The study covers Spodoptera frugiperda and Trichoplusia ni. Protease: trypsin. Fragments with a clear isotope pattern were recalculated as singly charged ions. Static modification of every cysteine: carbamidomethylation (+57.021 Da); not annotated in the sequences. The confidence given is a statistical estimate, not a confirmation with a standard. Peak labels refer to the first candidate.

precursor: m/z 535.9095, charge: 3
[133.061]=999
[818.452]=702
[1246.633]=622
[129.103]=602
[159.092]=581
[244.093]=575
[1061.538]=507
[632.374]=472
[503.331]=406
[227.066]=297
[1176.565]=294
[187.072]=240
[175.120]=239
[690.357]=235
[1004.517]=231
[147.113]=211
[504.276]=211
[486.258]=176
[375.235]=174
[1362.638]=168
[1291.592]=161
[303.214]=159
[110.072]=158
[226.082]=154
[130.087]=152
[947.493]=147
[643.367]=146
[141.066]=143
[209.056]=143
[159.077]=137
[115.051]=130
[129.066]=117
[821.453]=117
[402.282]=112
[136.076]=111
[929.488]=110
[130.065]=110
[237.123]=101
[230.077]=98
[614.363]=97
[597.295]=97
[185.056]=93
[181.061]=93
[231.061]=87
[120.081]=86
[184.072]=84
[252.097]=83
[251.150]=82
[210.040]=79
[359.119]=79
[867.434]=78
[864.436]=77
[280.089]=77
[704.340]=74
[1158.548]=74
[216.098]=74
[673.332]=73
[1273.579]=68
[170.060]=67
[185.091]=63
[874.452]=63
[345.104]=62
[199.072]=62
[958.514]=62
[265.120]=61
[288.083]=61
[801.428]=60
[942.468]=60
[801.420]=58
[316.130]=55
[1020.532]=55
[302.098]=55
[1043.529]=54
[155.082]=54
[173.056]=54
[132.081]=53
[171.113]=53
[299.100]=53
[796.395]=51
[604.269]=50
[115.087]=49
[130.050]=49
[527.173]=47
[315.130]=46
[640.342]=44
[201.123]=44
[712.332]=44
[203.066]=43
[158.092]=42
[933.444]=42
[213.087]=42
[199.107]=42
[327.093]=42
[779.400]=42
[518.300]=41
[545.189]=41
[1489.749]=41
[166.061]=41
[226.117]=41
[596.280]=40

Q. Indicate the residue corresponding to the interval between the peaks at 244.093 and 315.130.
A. Subtraction gives 71.037, which matches the residue mass of alanine (A) (71.037).

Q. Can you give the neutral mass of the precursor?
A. From (m/z − 1.00728) × 3 we get 1604.707 Da.

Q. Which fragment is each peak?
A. int. GG at 115.051 | y1-H2O at 129.103 | y1-NH3 at 130.087 | y1 at 147.113 | int. AD-CO at 159.077 | immonium W at 159.092 | int. DG at 173.056 | int. AD at 187.072 | int. TV at 201.123 | int. DD-CO at 203.066 | a2 at 216.098 | b2-H2O at 226.082 | b2-NH3 at 227.066 | int. DGG at 230.077 | int. DD at 231.061 | b2 at 244.093 | int. DDG at 288.083 | int. ADD at 302.098 | y2 at 303.214 | b3 at 315.130 | int. EW at 316.130 | int. DDGG at 345.104 | int. ADDG at 359.119 | y3 at 402.282 | y4 at 503.331 | b5-H2O at 527.173 | b5 at 545.189 | y5-H2O at 614.363 | y5 at 632.374 | y6-NH3 at 801.428 | y6 at 818.452 | y7-H2O at 929.488 | y7 at 947.493 | y8 at 1004.517 | y9-H2O at 1043.529 | y9 at 1061.538 | y10-H2O at 1158.548 | y10 at 1176.565 | y11-H2O at 1273.579 | y11 at 1291.592 | y12 at 1362.638

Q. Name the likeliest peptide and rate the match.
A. DQADDGGEWETVRK
Posterior probability: 99%

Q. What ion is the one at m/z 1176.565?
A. The annotation at m/z 1176.565 is y10, which stands for the last 10 residues (DGGEWETVRK), charge 1+.

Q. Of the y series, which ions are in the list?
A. y1, y2, y3, y4, y5, y6, y7, y8, y9, y10, y11 and y12.